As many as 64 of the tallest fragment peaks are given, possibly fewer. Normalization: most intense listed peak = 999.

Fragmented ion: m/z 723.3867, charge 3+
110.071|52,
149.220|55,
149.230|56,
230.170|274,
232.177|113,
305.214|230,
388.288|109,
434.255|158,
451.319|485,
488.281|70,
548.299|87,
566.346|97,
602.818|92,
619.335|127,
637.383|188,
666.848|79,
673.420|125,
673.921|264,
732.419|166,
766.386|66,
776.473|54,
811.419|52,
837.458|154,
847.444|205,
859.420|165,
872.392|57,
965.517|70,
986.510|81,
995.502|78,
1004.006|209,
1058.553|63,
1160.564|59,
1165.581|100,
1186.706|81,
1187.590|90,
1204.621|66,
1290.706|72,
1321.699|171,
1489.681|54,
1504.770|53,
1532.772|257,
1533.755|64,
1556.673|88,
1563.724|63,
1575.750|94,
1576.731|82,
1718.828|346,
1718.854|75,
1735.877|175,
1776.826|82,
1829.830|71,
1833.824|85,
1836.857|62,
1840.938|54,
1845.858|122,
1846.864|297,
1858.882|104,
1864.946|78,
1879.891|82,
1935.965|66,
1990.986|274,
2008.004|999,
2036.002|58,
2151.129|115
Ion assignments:
451.319,y1
566.346,y2
637.383,y3
837.458,y5
965.517,y6
1321.699,y9
434.255,b1
548.299,b2
619.335,b3
732.419,b4
847.444,b5
766.386,b11²⁺
859.420,b13²⁺
1532.772,y11-NH3
986.510,b6-NH3
305.214,intact tag
Candidate: [+304.2071]-ENAIDRAEQAEADK[+304.2071]
Confidence: about even
Competing matches: [+304.2071]-ENALDRAEQAEADK[+304.2071] (about even)
Neutral mass: 2167.138 Da

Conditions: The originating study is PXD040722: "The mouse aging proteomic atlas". Organism: Mus musculus. Sample conditions: strain: C57BL/6J; genotype: wild type; mixed in run: ages 6, 15, 24 and 30 months. Proteolysis: trypsin. MS instrument: Orbitrap Fusion Lumos.